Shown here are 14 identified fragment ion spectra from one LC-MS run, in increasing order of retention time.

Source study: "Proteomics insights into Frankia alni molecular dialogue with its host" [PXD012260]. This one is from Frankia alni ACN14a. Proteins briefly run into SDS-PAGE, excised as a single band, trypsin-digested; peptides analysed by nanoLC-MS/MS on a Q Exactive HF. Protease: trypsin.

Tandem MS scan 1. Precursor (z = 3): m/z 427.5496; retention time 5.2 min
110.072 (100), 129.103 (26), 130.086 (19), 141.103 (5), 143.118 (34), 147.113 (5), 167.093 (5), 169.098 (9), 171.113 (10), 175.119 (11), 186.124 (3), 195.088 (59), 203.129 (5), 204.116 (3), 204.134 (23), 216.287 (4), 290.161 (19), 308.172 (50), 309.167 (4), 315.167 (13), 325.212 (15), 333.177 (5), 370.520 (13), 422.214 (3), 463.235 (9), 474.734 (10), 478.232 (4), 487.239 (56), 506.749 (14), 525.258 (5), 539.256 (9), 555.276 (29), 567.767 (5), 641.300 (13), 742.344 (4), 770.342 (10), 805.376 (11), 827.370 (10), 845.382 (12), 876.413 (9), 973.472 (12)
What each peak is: {"y1 +K": 147.11, "y2 +G": 204.13, "y3 +E": 333.18, "y3++": 167.09, "y7": 805.38, "y8 +A": 876.41, "y9 +P": 973.47, "y9++": 487.24, "b2 +HG": 195.09, "b3 +I": 308.17, "b9++": 474.73, "b10++ +E": 539.26, "b11++ +G": 567.77, "y1-H2O": 129.10, "y1-NH3": 130.09, "y2-H2O": 186.12, "y3-H2O": 315.17, "y9-H2O++": 478.23, "b3-H2O": 290.16, "internal PA-CO": 141.10, "internal GI-CO": 143.12, "internal PA": 169.10, "internal GI": 171.11, "internal PANSRD": 641.30, "H immonium": 110.07}
Leading candidate: HGIPANSRDEGK (prob. 99%)
Mods: none
Share of listed intensity explained: 77%
Taxon: Frankia alni

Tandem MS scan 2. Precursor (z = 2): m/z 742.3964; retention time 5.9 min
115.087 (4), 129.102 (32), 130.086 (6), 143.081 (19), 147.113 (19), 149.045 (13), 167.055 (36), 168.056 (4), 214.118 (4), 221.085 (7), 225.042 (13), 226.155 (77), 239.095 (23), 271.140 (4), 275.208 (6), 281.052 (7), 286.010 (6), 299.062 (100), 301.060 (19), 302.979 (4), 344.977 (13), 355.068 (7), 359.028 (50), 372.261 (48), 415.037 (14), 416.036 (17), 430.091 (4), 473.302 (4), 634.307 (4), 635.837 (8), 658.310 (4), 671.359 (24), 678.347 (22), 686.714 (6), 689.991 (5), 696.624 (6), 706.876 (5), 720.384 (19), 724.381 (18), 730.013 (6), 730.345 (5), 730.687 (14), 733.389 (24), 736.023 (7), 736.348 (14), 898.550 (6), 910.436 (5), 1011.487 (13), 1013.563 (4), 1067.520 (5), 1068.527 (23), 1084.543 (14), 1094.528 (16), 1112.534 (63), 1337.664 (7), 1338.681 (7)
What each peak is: {"y1 +K": 147.11, "y2 +K": 275.21, "y3 +P": 372.26, "y4 +T": 473.30, "y8": 898.55, "y9 +D": 1013.56, "y12++ +GAE": 635.84, "y13++ +A": 671.36, "y14++ +A": 706.88, "b2 +AA": 143.08, "b3 +A": 214.12, "b4 +G": 271.14, "b10": 910.44, "b11 +T": 1011.49, "b12 +T": 1112.53, "b14 +PK": 1337.66, "y1-H2O": 129.10, "y1-NH3": 130.09, "b12-H2O": 1094.53, "a2": 115.09, "a12": 1084.54, "p-H2O++": 733.39}
Leading candidate: AAAGAEDRPATTPKK (prob. 99%)
Mods: none
Share of listed intensity explained: 37%
Taxon: Frankia alni

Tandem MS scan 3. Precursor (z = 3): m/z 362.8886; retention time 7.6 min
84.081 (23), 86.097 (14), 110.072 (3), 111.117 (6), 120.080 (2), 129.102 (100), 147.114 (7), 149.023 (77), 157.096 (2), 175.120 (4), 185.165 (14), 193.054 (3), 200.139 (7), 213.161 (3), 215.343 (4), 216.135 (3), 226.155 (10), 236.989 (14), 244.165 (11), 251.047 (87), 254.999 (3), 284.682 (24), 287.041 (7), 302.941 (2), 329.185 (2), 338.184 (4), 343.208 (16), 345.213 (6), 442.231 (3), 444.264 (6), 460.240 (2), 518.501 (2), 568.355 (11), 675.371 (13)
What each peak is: {"y1 +K": 147.11, "y2 +P": 244.17, "y3 +T": 345.21, "y4 +D": 460.24, "y6 +SK": 675.37, "y6++": 338.18, "y8++ +LV": 444.26, "b2 +AK": 200.14, "y1-H2O": 129.10, "y2-H2O": 226.16, "y4-H2O": 442.23, "y6-H2O++": 329.19, "K-NH3 immonium": 84.08, "L/I immonium": 86.10}
Leading candidate: AKLVSKDTPK (prob. 90%)
Mods: none
Share of listed intensity explained: 42%
Taxon: Frankia alni

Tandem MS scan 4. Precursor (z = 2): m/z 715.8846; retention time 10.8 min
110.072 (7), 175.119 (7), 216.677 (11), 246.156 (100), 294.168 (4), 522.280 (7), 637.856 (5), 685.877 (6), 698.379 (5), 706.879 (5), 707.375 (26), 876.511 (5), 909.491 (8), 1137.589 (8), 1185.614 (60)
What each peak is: {"y1 +R": 175.12, "y2 +A": 246.16, "y9": 909.49, "b2 +HR": 294.17, "b4 +VE": 522.28, "b8": 876.51, "b11 +HGD": 1185.61, "p-H2O++": 706.88, "p-NH3++": 707.38, "H immonium": 110.07}
Leading candidate: HRVEGVVVHGDAR (prob. 90%)
Mods: none
Share of listed intensity explained: 87%
Taxon: Frankia alni

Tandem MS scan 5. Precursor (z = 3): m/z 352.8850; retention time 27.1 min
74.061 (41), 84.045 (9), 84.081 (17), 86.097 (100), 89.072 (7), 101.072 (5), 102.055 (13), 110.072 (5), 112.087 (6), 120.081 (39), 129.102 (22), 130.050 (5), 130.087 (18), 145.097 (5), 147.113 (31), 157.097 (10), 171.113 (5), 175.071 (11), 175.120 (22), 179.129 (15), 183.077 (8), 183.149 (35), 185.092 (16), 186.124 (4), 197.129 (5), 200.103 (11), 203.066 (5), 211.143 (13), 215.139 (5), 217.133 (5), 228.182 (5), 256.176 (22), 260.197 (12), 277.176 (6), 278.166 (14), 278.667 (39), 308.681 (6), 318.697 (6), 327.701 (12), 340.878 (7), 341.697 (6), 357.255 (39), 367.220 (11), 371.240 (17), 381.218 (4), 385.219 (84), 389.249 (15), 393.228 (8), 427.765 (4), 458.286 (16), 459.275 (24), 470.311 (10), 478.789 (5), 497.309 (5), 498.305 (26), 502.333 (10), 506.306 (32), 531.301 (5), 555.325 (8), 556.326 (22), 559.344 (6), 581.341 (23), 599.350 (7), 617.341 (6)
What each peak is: {"y1 +K": 147.11, "y1++": 74.06, "y2 +I": 260.20, "y3++ +P": 179.13, "y5 +TT": 559.34, "b2 +RV": 256.18, "b3 +E": 385.22, "b4 +L": 498.31, "b5 +T": 599.35, "y1-H2O": 129.10, "y1-NH3": 130.09, "b2-NH3++": 120.08, "b5-H2O": 581.34, "b6-H2O++": 341.70, "a2": 228.18, "a4": 470.31, "internal PI-CO": 183.15, "internal LT-H2O": 197.13, "internal PI": 211.14, "internal LT": 215.14, "E-H2O immonium": 84.05, "K-NH3 immonium": 84.08, "L/I immonium": 86.10, "E immonium": 102.06, "R-NH3 immonium": 112.09}
Leading candidate: RVELTTPIK (prob. 99%)
Mods: none
Share of listed intensity explained: 56%
Taxon: Frankia alni

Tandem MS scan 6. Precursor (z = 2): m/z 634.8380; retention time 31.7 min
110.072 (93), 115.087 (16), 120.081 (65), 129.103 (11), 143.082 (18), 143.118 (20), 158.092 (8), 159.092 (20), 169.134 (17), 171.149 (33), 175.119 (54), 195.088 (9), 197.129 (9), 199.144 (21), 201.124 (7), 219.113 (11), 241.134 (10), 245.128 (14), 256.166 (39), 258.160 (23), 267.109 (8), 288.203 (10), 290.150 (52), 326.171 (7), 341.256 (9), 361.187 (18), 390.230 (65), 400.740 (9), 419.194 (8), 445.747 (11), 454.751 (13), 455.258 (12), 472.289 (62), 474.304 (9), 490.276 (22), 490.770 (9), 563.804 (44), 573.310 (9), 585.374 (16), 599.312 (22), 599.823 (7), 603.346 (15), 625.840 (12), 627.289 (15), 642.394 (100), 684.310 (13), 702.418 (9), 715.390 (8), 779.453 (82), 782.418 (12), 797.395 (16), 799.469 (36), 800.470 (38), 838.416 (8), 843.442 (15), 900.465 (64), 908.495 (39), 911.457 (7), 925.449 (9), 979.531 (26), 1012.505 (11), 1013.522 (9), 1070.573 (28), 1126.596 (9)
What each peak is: {"y1 +R": 175.12, "y4 +PTV": 472.29, "y5 +L": 585.37, "y6 +G": 642.39, "y7 +H": 779.45, "y7++": 390.23, "y8 +E": 908.50, "y8++": 454.75, "y9 +A": 979.53, "y10 +F": 1126.60, "y10++": 563.80, "b2 +AA": 143.08, "b3 +F": 290.15, "b4 +A": 361.19, "b6 +EH": 627.29, "b7 +G": 684.31, "b8 +L": 797.40, "y1-NH3": 158.09, "y4-NH3": 455.26, "y8-H2O++": 445.75, "a2": 115.09, "p-H2O++": 625.84, "internal HG": 195.09, "internal TV": 201.12, "internal AF": 219.11, "internal EH": 267.11, "internal AFAE": 419.19, "H immonium": 110.07, "F immonium": 120.08}
Leading candidate: AAFAEHGLPTVR (prob. 99%)
Mods: none
Share of listed intensity explained: 60%
Taxon: Frankia alni
Apparently also in the isolation window: VVGIGGGGVNAVNR, 2+, precursor 634.86. Ions: b2 199.14, b3 256.17, y5 573.31, y9 843.44, y10 900.47, y12 1070.57

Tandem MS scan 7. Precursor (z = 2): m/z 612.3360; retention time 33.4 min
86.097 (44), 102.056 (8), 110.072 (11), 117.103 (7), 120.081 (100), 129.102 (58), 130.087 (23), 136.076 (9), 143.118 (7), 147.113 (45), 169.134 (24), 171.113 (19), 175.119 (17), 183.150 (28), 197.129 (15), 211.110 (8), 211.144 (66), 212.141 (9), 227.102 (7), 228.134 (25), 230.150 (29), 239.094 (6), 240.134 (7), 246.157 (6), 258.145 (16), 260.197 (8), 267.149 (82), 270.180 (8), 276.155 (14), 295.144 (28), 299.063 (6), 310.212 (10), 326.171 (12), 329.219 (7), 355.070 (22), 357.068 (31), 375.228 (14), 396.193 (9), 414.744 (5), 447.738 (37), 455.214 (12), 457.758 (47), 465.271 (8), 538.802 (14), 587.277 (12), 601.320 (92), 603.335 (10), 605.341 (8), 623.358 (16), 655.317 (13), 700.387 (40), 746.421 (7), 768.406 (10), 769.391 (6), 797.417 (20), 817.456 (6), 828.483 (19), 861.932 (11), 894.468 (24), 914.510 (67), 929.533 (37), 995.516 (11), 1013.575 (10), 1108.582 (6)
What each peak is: {"y1 +K": 147.11, "y2 +E": 276.16, "y3 +V": 375.23, "y5 +PE": 601.32, "y6 +V": 700.39, "y7 +K": 828.48, "y7++": 414.74, "y8 +T": 929.53, "y8++": 465.27, "y9++ +F": 538.80, "b2 +FF": 295.14, "b3 +T": 396.19, "b5 +KV": 623.36, "y1-H2O": 129.10, "y1-NH3": 130.09, "y2-H2O": 258.15, "b5-H2O": 605.34, "a2": 267.15, "p-H2O++": 603.34, "internal VP-CO": 169.13, "internal VP": 197.13, "internal TK-H2O": 212.14, "internal PE": 227.10, "internal TK": 230.15, "internal VPE": 326.17, "internal TKV": 329.22, "internal PEVE": 455.21, "E immonium": 102.06, "F immonium": 120.08}
Leading candidate: FFTKVPEVEK (prob. 99%)
Mods: none
Share of listed intensity explained: 55%
Taxon: Frankia alni
Apparently also in the isolation window: LPVPAHSYVLK, 2+, precursor 612.36. Ions: b2 211.14, y2 260.20, b3 310.21, y6 746.42, y7 817.46, y8 914.51, y9 1013.58

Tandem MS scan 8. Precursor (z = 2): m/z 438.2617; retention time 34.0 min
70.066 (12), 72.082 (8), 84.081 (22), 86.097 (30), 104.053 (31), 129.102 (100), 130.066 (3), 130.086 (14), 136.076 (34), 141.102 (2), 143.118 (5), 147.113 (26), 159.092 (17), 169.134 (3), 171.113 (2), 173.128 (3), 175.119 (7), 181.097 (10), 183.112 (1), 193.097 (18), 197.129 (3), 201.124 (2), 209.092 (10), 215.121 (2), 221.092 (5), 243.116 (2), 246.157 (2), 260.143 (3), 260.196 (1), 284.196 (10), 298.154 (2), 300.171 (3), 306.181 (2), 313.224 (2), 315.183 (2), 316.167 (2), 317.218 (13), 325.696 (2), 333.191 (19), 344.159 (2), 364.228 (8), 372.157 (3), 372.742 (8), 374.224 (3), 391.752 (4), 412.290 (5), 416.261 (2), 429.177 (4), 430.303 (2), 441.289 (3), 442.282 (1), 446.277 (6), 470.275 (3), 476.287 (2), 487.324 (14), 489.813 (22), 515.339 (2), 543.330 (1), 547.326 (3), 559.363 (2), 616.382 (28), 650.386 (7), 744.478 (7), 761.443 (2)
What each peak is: {"y1 +K": 147.11, "y2 +W": 333.19, "y3 +L": 446.28, "y4 +L": 559.36, "y5 +G": 616.38, "y6 +K": 744.48, "y6++": 372.74, "b2 +MK": 260.14, "b5 +GLL": 543.33, "y1-H2O": 129.10, "y1-NH3": 130.09, "y2-H2O": 315.18, "y2-NH3": 316.17, "y6-NH3++": 364.23, "b2-NH3": 243.12, "a5": 515.34, "internal GLL": 284.20, "internal KGLL": 412.29, "internal GLLW": 470.28, "K-NH3 immonium": 84.08, "L/I immonium": 86.10, "M immonium": 104.05, "W immonium": 159.09}
Leading candidate: MKGLLWK (prob. 99%)
Mods: none
Share of listed intensity explained: 60%
Taxon: Frankia alni

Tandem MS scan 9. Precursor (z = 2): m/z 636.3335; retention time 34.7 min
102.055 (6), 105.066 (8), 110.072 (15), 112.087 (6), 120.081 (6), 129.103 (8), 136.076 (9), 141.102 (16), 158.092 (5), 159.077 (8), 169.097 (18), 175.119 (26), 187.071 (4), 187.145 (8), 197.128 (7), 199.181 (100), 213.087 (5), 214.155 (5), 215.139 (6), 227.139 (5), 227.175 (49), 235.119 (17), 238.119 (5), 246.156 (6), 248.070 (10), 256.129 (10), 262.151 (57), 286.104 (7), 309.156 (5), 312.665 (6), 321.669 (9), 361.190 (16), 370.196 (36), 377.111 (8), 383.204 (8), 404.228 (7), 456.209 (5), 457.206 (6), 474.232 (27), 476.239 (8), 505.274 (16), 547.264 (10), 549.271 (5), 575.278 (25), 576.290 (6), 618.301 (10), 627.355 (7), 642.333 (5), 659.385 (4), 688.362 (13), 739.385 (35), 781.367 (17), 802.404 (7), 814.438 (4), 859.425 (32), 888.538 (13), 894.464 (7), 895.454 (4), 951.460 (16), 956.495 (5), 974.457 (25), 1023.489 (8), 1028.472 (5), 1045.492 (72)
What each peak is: {"y1 +R": 175.12, "y2 +S": 262.15, "y4 +PD": 474.23, "y5 +T": 575.28, "y6 +L": 688.36, "y7 +N": 802.40, "y8 +G": 859.43, "y9 +D": 974.46, "y10 +A": 1045.49, "b2 +LI": 227.18, "y1-NH3": 158.09, "y4-NH3": 457.21, "y10-NH3": 1028.47, "a2": 199.18, "internal AD-CO": 159.08, "internal AD": 187.07, "internal LT-CO": 187.15, "internal LT-H2O": 197.13, "internal PD": 213.09, "internal LT": 215.14, "R-NH3 immonium": 112.09}
Leading candidate: LIADGNLTPDSR (prob. 99%)
Mods: none
Share of listed intensity explained: 53%
Taxon: Frankia alni

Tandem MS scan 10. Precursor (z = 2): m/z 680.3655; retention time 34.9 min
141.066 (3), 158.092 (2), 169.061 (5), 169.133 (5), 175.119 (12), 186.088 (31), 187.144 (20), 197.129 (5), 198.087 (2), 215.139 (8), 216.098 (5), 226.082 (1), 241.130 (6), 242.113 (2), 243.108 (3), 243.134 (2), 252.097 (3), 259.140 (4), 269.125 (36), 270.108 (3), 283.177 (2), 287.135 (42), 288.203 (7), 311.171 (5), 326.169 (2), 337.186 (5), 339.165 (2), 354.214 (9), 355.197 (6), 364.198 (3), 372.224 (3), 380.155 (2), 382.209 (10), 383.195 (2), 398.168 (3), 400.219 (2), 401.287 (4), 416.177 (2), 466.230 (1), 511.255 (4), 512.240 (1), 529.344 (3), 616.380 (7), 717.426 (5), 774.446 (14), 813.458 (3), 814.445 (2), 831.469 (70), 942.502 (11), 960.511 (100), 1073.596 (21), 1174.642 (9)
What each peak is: {"y1 +R": 175.12, "y2 +L": 288.20, "y3 +I": 401.29, "y4 +Q": 529.34, "y5 +S": 616.38, "y6 +T": 717.43, "y7 +G": 774.45, "y8 +G": 831.47, "y9 +E": 960.51, "y10 +I": 1073.60, "y11 +T": 1174.64, "b2 +AN": 186.09, "b3 +T": 287.14, "b4 +I": 400.22, "y8-H2O": 813.46, "y8-NH3": 814.45, "y9-H2O": 942.50, "b2-NH3": 169.06, "b3-H2O": 269.13, "b3-NH3": 270.11, "b4-H2O": 382.21, "b4-NH3": 383.20, "b5-H2O": 511.26, "b5-NH3": 512.24, "a2": 158.09, "a3": 259.14, "a4": 372.22, "internal TI-CO": 187.14, "internal TI-H2O": 197.13, "internal NT-H2O": 198.09, "internal TI": 215.14, "internal NT": 216.10, "internal IE": 243.13}
Leading candidate: ANTIEGGTSQILR (prob. 99%)
Mods: none
Share of listed intensity explained: 88%
Taxon: Frankia alni

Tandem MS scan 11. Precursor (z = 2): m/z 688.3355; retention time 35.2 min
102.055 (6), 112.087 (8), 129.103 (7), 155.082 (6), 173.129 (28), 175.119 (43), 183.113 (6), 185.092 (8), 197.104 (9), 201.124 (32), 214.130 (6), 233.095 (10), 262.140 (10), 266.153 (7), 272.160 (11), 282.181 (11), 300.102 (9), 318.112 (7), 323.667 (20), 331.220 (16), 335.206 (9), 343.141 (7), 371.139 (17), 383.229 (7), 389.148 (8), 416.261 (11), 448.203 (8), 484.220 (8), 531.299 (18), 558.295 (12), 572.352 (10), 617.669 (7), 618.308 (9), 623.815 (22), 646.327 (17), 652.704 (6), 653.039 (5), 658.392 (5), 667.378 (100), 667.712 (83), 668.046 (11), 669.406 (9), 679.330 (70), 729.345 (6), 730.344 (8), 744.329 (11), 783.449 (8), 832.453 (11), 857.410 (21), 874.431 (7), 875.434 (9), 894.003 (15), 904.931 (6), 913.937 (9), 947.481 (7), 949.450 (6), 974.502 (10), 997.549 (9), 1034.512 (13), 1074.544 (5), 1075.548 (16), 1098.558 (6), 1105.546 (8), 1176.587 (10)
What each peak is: {"y1 +R": 175.12, "y2 +R": 331.22, "y4 +AE": 531.30, "y5 +D": 646.33, "y7 +LD": 874.43, "y10++ +GAL": 558.30, "y11++ +M": 623.82, "b3 +EMG": 318.11, "b4 +A": 389.15, "b7 +LLD": 730.34, "y6-NH3": 744.33, "y7-NH3": 857.41, "y10-NH3": 1098.56, "b3-H2O": 300.10, "b4-H2O": 371.14, "b5-H2O": 484.22, "a1": 102.06, "a2": 233.10, "p-H2O++": 679.33, "R-NH3 immonium": 112.09}
Leading candidate: EMGALLDDAERR (prob. 99%)
Mods: none
Share of listed intensity explained: 35%
Taxon: Frankia alni

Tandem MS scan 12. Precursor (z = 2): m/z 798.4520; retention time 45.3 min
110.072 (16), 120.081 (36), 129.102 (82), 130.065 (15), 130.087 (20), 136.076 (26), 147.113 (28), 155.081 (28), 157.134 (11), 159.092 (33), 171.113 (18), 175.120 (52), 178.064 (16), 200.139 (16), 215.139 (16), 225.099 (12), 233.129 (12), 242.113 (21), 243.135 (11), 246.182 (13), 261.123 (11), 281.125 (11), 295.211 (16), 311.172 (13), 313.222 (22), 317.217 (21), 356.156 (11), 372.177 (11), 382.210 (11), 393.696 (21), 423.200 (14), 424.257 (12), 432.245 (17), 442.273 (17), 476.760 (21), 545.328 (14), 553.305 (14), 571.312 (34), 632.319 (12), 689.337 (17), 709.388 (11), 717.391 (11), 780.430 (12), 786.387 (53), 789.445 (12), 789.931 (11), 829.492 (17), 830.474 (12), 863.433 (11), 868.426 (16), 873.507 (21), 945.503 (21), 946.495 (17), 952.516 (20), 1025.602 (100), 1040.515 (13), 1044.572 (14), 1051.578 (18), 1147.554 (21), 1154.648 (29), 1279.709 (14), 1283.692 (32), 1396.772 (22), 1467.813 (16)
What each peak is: {"y1 +K": 147.11, "y2 +V": 246.18, "y3 +A": 317.22, "y4 +D": 432.25, "y5 +I": 545.33, "y8 +NAV": 829.49, "y10 +PV": 1025.60, "y11 +E": 1154.65, "y12 +E": 1283.69, "y13 +I": 1396.77, "y14 +A": 1467.81, "b2 +KA": 200.14, "b3 +I": 313.22, "b4 +E": 442.27, "b5 +E": 571.31, "b9": 952.52, "b9++": 476.76, "b10 +V": 1051.58, "b12 +ID": 1279.71, "y1-H2O": 129.10, "y1-NH3": 130.09, "b3-H2O": 295.21, "b4-H2O": 424.26, "b5-H2O": 553.31, "p-H2O++": 789.45, "p-NH3++": 789.93, "internal AV": 171.11, "internal IE-CO": 215.14, "internal IE": 243.14, "internal PVN": 311.17, "internal IEE": 372.18, "internal PVNA": 382.21}
Leading candidate: KAIEEPVNAVIDAVK (prob. 99%)
Mods: none
Share of listed intensity explained: 54%
Taxon: Frankia alni

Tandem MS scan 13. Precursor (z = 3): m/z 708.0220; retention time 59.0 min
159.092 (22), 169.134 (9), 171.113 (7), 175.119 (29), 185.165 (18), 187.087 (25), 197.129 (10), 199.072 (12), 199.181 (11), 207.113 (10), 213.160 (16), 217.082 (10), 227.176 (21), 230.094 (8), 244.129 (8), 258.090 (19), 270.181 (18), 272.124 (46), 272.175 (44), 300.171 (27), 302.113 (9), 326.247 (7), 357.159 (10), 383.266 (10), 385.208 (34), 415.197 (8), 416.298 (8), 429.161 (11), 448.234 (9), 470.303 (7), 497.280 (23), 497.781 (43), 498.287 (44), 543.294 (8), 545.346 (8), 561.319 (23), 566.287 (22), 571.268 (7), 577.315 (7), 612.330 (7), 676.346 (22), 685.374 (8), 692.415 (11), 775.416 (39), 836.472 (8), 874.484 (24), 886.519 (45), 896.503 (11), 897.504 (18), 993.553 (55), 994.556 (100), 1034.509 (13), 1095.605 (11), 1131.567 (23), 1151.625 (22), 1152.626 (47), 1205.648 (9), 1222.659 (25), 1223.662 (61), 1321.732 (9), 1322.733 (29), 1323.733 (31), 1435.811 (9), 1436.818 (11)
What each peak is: {"y1 +R": 175.12, "y4 +AAM": 448.23, "y5 +L": 561.32, "y6 +D": 676.35, "y7 +V": 775.42, "y8 +V": 874.48, "y9 +C(cam)": 1034.51, "y10 +P": 1131.57, "y10++": 566.29, "b2 +VI": 213.16, "a2": 185.17}
Leading candidate: VIMQDFTGVPC(cam)VVDLAAMR (prob. 99%)
Mods: carbamidomethylation on C11
Share of listed intensity explained: 18%
Taxon: Frankia alni
Apparently also in the isolation window: LWDGVLLVAGTPGFFELKR, 3+, precursor 706.73. Ions: b2 300.17, b3 415.20, y3 416.30, y5 692.42, y7 896.50, y8 993.55, y10 1151.63, y11 1222.66, y12 1321.73

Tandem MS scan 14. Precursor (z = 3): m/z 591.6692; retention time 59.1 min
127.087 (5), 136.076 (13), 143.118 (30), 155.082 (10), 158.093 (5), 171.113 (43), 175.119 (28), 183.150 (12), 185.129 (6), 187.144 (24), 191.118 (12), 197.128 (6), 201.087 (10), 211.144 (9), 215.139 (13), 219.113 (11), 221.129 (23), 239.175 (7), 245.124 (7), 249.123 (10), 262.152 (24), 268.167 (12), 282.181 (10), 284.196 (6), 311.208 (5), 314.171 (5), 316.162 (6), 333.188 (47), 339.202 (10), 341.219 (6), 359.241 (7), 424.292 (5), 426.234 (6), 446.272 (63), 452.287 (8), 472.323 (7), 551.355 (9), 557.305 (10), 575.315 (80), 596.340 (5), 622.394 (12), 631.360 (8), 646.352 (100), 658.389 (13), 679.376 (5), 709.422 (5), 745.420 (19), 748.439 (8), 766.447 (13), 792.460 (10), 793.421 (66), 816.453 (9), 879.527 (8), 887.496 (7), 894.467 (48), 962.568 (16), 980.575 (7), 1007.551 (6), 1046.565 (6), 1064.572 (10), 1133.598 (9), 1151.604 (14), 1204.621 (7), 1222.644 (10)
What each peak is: {"y1 +R": 175.12, "y2 +S": 262.15, "y3 +A": 333.19, "y4 +L": 446.27, "y5 +E": 575.32, "y6 +A": 646.35, "y7 +F": 793.42, "y8 +T": 894.47, "y9 +L": 1007.55, "y10 +G": 1064.57, "y11 +S": 1151.60, "y12 +A": 1222.64, "b2 +VA": 171.11, "b3 +L": 284.20, "b4 +G": 341.22, "b6 +PL": 551.36, "b7 +A": 622.39, "b8 +S": 709.42, "b9 +G": 766.45, "b10 +L": 879.53, "b11 +T": 980.58, "y1-NH3": 158.09, "y2-NH3": 245.12, "y3-NH3": 316.16, "y5-H2O": 557.31, "y10-H2O": 1046.57, "y11-H2O": 1133.60, "b9-H2O": 748.44, "b11-H2O": 962.57, "a2": 143.12, "internal GP-CO": 127.09, "internal GP": 155.08, "internal PL-CO": 183.15, "internal AL": 185.13, "internal LT-CO": 187.14, "internal FA-CO": 191.12, "internal LT-H2O": 197.13, "internal AE": 201.09, "internal PL": 211.14, "internal LT": 215.14, "internal FA": 219.11, "internal TF-CO": 221.13, "internal TF": 249.12, "internal LGP": 268.17, "internal PLA": 282.18, "internal AEL": 314.17, "internal ALGP": 339.20, "internal PLASG": 426.23}
Leading candidate: VALGPLASGLTFAELASR (prob. 99%)
Mods: none
Share of listed intensity explained: 87%
Taxon: Frankia alni